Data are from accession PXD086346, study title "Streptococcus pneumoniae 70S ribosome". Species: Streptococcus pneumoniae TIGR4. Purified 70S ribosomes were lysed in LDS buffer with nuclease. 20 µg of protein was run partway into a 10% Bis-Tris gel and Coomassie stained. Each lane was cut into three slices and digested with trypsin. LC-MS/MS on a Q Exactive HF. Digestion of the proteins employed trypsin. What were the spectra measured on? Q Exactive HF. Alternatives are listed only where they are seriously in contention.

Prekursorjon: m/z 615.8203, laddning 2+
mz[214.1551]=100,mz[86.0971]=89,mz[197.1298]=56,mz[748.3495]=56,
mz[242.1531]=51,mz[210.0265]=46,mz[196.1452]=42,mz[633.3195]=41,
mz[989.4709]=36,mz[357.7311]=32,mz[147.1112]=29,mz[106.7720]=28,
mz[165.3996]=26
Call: QILQDGKEGDK
ID confidence: highly likely, 90%
Chemical formula: C51H87N15O20; Monoisotopic mass: 1229.6252 Da; Explained intensity: 64%
Peak identities:
ion	m/z
imm L/I	86.0971
y1	147.1112
a2	214.1551
b2	242.1531
y6	633.3195
y7	748.3495
y9	989.4709